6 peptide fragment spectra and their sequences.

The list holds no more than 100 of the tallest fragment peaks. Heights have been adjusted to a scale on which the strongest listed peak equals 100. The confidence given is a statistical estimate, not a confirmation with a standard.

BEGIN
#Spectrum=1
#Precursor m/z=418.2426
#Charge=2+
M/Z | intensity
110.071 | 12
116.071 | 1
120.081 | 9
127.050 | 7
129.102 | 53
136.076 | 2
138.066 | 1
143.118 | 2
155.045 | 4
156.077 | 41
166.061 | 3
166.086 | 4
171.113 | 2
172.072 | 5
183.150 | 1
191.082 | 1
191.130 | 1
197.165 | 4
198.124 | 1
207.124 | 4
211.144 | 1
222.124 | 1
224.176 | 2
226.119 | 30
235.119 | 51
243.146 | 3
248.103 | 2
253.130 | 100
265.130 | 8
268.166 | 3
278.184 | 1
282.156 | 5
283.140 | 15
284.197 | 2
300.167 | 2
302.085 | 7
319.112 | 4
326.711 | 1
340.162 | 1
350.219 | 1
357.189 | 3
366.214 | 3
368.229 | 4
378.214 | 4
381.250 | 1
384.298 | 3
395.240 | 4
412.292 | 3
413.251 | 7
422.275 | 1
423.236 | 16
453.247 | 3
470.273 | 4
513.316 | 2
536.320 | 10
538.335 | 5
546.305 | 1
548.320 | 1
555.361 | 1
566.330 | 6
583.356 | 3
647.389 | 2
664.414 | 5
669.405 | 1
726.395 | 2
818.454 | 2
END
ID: GNKIGLPH
How sure: secure, 99%
Alternatives: -
Theoretical neutral mass: 834.4712 Da
Protein: Small ribosomal subunit protein uS5 (rps-2, P51403)
Protein positions: 167-174
Peptide ends: one end was not made by the enzyme
Fragment matches:
ion	m/z
y1	156.077
y2	253.130
y3	366.214
y4	423.236
y5	536.320
y6	664.414
b2	172.072
b3	300.167
b4	413.251
b5	470.273
b6	583.356
y1-18	138.066
y2-18	235.119
y6-17	647.389
b2-17	155.045
b3-18	282.156
b3-17	283.140
b4-18	395.240
b4-18^2	198.124
b5-17	453.247
b6-17	566.330
a6	555.361
internal-IG-28	143.118
internal-IG	171.113
internal-LP-28	183.150
internal-LP	211.144
internal-NK	243.146
internal-GLP	268.166
internal-IGL	284.197
internal-IGLP	381.250
internal-KIGL	412.292
imm H	110.071

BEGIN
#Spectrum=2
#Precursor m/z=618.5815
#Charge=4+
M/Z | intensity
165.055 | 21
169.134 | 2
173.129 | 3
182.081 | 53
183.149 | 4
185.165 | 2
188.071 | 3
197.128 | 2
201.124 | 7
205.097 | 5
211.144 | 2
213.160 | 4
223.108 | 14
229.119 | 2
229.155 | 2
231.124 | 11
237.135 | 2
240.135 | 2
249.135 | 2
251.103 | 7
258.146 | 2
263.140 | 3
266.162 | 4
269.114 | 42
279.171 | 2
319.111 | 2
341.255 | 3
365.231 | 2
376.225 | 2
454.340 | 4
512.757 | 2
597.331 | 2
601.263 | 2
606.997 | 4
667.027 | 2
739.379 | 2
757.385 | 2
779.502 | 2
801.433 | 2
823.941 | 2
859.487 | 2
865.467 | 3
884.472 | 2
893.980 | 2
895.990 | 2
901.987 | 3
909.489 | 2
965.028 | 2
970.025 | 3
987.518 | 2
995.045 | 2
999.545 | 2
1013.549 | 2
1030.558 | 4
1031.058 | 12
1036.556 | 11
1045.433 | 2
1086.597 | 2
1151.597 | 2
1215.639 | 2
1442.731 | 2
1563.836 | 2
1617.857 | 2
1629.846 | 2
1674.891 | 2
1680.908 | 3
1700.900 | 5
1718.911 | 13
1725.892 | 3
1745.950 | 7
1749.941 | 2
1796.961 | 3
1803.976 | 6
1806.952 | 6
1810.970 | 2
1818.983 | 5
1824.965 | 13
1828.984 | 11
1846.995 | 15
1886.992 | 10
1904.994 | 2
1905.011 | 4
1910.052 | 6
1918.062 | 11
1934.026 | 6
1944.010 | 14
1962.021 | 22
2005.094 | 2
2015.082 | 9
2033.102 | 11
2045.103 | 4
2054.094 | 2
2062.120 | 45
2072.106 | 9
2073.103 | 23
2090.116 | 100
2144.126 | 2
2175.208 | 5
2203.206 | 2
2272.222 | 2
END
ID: KHVQRPEEFPLREVTVSGISY
How sure: secure, 99%
Alternatives: -
Theoretical neutral mass: 2470.2969 Da
Protein: Cell division cycle protein 73 (cdc-73, Q9N5U5)
Protein positions: 9-29
Peptide ends: one end was not made by the enzyme
Fragment matches:
ion	m/z
y1	182.081
y2	269.114
b2	266.162
b3	365.231
b9	1151.597
b13^2	823.941
b14	1745.950
b15	1846.995
b17	2033.102
b18	2090.116
b19	2203.206
y2-18	251.103
b2-17	249.135
b13-17	1629.846
b15-18	1828.984
b16-17^2	965.028
b17-18	2015.082
b18-18	2072.106
b18-17	2073.103
b18-18^2	1036.556
b20-18	2272.222
a17	2005.094
a18	2062.120
a19	2175.208
internal-VT-28	173.129
internal-PL-28	183.149
internal-VT	201.124
internal-PL	211.144
internal-EV	229.119
internal-HV	237.135
internal-SGI-18	240.135
internal-SGI	258.146

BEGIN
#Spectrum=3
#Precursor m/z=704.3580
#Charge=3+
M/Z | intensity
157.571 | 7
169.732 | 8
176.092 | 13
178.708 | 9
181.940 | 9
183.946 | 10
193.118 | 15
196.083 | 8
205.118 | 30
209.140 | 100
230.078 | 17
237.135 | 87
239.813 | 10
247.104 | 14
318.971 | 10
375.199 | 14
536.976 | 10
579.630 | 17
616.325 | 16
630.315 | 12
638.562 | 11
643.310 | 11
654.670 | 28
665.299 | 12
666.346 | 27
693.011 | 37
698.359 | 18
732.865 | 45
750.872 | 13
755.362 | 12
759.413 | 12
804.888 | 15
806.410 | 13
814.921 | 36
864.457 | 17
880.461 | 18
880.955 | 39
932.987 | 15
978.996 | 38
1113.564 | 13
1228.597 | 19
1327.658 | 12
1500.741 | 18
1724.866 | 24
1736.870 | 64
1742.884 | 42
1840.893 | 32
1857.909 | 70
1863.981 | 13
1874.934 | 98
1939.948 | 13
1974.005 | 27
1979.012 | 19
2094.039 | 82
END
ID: HVDNEENRKKVDSGKKNN
How sure: probable, 90%
Alternatives: -
Theoretical neutral mass: 2110.0515 Da
Protein: Intramembrane protease 2 (imp-2, P49049)
Protein positions: 451-468
Peptide ends: one end was not made by the enzyme
Fragment matches:
ion	m/z
y2	247.104
y3	375.199
y15^2	880.461
y16	1874.934
y17	1974.005
b2	237.135
b12^2	732.865
b14^2	804.888
b15	1736.870
b16^2	932.987
b17	1979.012
y2-17	230.078
y6-17	630.315
y14-17^2	814.921
y15-17	1742.884
y16-17	1857.909
y17-17^2	978.996
b11-18^2	666.346
a2	209.140
precursor-18^3	698.359

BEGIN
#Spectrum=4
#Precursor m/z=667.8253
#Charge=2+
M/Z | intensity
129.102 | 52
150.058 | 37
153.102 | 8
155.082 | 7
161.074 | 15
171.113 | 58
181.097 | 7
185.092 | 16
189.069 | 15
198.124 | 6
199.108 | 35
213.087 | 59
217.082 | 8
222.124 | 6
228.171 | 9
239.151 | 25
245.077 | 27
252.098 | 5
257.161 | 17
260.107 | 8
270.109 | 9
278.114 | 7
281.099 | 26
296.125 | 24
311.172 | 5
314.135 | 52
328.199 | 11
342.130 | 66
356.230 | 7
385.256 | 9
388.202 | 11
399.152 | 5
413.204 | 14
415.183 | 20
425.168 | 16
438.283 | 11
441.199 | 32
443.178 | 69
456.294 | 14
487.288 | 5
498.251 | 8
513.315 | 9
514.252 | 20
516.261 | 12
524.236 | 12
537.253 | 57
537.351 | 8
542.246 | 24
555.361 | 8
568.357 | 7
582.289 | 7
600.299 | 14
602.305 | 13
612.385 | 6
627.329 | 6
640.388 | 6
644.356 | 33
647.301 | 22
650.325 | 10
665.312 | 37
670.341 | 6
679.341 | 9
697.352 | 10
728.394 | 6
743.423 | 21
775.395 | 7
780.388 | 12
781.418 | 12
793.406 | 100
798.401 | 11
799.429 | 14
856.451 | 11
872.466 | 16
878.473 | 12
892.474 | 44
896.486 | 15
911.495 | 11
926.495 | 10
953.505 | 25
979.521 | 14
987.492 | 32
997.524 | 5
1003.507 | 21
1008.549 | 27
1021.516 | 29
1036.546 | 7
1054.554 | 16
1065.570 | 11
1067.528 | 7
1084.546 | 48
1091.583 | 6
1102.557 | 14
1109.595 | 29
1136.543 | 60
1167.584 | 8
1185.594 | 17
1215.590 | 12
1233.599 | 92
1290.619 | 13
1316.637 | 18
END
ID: TPDEVKQKAGMM
How sure: secure, 99%
Alternatives: -
Theoretical neutral mass: 1333.6370 Da
Protein: Succinate--CoA ligase [ADP-forming] subunit beta, mitochondrial (suca-1, P53588)
Protein positions: 95-106
Peptide ends: one end was not made by the enzyme
Fragment matches:
ion	m/z
y1	150.058
y2	281.099
y5	537.253
y6	665.312
y7	793.406
y8	892.474
y9	1021.516
y10	1136.543
y11	1233.599
b2	199.108
b3	314.135
b4	443.178
b5	542.246
b6	670.341
b7	798.401
b8	926.495
b9	997.524
b10	1054.554
b11	1185.594
y9-18	1003.507
y11-18	1215.590
b2-18	181.097
b3-18	296.125
b4-18	425.168
b5-18	524.236
b7-18	780.388
b9-18	979.521
b10-18	1036.546
b11-18	1167.584
a2	171.113
a4	415.183
a5	514.252
internal-GM-28	161.074
internal-PD-28	185.092
internal-GM	189.069
internal-PD	213.087
internal-DE-28	217.082
internal-VK	228.171
internal-DE	245.077
internal-KQ	257.161
internal-AGM	260.107
internal-QKA	328.199
internal-PDE	342.130
internal-VKQ	356.230
internal-KQK	385.256
internal-KAGM	388.202
internal-PDEV	441.199
internal-KQKA	456.294
internal-PDEVKQ	697.352

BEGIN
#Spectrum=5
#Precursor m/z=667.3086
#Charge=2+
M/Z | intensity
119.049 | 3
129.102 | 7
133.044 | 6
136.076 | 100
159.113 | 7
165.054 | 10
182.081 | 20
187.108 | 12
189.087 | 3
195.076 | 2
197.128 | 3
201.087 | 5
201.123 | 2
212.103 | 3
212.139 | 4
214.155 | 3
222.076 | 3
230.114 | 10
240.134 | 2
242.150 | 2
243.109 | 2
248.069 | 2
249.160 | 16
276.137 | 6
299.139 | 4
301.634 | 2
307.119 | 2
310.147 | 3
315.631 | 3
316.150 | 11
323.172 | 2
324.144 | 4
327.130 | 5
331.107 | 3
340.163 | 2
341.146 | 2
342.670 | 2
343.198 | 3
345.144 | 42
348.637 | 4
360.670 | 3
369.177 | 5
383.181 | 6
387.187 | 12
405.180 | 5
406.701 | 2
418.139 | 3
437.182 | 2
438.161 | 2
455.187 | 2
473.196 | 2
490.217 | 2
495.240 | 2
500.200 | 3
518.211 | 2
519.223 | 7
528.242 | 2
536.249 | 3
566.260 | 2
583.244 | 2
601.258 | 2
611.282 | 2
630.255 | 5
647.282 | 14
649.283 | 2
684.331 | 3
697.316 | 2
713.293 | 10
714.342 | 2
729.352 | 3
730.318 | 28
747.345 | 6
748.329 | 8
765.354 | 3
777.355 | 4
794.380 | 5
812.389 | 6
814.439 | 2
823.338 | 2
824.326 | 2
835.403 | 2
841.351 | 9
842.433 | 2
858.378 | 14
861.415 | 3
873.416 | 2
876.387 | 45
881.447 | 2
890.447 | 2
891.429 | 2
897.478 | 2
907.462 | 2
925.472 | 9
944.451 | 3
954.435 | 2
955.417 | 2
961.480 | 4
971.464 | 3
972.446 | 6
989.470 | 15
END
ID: M[Oxidation]KENQTQIYY
How sure: secure, 99%
Alternatives: -
Theoretical neutral mass: 1332.6020 Da
Protein: Heat shock protein 90 (hsp-90, Q18688)
Protein positions: 454-463
Peptide ends: one end was not made by the enzyme
Fragment matches:
ion	m/z
y1	182.081
y2	345.144
b2	276.137
b3	405.180
b4	519.223
b5	647.282
b5^2	324.144
b6	748.329
b7	876.387
b8	989.470
b8^2	495.240
b2-64	212.139
b5-17	630.255
b5-17^2	315.631
b6-64	684.331
b6-18	730.318
b7-64	812.389
b7-18	858.378
b8-64	925.472
b8-18	971.464
b8-17	972.446
a8	961.480
internal-QT-18	212.103
internal-QI-28	214.155
internal-QT	230.114
internal-QI	242.150
internal-NQ	243.109
internal-TQI	343.198
internal-ENQT	473.196
imm Y	136.076

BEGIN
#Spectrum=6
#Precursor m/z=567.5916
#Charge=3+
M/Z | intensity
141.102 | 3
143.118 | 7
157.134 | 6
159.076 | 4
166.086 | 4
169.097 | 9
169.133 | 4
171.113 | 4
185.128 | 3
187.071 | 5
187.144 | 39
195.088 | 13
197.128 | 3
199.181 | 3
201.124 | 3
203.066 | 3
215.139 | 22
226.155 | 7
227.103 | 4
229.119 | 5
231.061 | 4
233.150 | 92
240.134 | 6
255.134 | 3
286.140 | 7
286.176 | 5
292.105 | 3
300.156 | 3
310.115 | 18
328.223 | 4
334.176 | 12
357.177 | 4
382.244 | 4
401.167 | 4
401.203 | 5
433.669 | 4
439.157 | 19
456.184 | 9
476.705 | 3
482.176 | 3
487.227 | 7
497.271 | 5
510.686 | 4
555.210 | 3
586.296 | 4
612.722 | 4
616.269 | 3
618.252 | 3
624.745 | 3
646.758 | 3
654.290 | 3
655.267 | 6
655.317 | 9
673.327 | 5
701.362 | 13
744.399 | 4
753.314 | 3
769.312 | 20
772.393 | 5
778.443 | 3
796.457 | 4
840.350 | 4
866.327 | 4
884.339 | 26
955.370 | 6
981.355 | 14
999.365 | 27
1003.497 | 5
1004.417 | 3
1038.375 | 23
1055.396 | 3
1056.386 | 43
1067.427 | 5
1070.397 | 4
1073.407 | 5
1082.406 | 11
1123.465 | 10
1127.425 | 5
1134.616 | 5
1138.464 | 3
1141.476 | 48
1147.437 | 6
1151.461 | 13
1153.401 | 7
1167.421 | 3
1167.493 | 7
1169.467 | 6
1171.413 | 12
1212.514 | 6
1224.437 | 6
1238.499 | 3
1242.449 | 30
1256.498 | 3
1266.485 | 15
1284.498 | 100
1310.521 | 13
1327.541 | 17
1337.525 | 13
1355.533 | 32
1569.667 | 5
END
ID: HGDEKSDDDGIDAITI
How sure: secure, 99%
Alternatives: -
Theoretical neutral mass: 1699.7537 Da
Protein: WD repeat-containing protein 55 (3E324, G5EEZ4)
Protein positions: 269-284
Peptide ends: one end was not made by the enzyme
Fragment matches:
ion	m/z
y2	233.150
b2	195.088
b3	310.115
b4	439.157
b6	654.290
b7	769.312
b8	884.339
b9	999.365
b10	1056.386
b11	1169.467
b12	1284.498
b13	1355.533
b15	1569.667
y2-18	215.139
y3-18	328.223
b3-18	292.105
b8-18	866.327
b8-18^2	433.669
b9-18	981.355
b10-18	1038.375
b11-18	1151.461
b12-18	1266.485
b13-18	1337.525
a11	1141.476
a12	1256.498
a13	1327.541
internal-GI-28	143.118
internal-AI-28	157.134
internal-DA-28	159.076
internal-GI	171.113
internal-AI	185.128
internal-DA	187.071
internal-ID-28	201.124
internal-SD	203.066
internal-ID	229.119
internal-DD	231.061
internal-DGI	286.140
internal-AIT	286.176
internal-IDA	300.156
internal-GIDA	357.177
internal-DDGI	401.167
internal-DAIT	401.203

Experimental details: Biological source: Caenorhabditis elegans. Digest: chymotrypsin.